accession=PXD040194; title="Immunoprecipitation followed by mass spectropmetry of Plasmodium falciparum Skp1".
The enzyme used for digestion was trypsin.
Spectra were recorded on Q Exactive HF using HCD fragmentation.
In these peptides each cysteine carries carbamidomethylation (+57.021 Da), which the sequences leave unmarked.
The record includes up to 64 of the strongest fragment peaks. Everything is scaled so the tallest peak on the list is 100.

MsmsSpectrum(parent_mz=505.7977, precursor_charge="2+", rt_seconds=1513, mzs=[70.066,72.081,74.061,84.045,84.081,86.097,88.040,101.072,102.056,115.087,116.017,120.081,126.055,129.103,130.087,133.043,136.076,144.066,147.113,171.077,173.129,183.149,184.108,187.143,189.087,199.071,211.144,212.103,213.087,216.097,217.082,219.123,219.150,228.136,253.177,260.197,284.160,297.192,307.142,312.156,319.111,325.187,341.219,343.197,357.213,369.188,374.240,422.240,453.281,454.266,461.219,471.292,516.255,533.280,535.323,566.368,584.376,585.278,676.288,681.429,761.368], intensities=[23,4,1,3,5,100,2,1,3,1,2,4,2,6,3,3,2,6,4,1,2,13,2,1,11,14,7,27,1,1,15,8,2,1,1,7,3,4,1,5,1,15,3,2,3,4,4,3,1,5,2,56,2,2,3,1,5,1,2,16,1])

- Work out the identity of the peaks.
  imm(P) = 70.066; imm(T) = 74.061; imm(K-NH3) = 84.081; imm(L/I) = 86.097; a1 = 88.040; y1-H2O = 129.103; y1-NH3 = 130.087; y1 = 147.113; int IP-CO = 183.149; int PN-CO = 184.108; a2 = 189.087; b2-H2O = 199.071; int IP = 211.144; int PN = 212.103; b2 = 217.082; int NI = 228.136; y2 = 260.197; b3-H2O = 312.156; int LPN = 325.187; y6^2 = 341.219; y3-NH3 = 357.213; y3 = 374.240; int PLPN = 422.240; y4-H2O = 453.281; y4-NH3 = 454.266; y4 = 471.292; int PLPNI = 535.323; y5 = 584.376; y6 = 681.429

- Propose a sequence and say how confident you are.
  DTIPLPNIK
Assignment confidence: 99%
Could also be: none found

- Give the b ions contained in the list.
  b2.

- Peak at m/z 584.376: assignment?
  At m/z 584.376 the ion is y5, which denotes the last 5 residues (LPNIK), charge 1+.

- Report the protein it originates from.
  Suppressor of kinetochore protein 1, putative (PF3D7_1367000, Q8ID38), residues 41 to 49.

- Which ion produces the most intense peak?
  At m/z 86.097 the ion is imm(L/I), which denotes the immonium ion of leucine or isoleucine.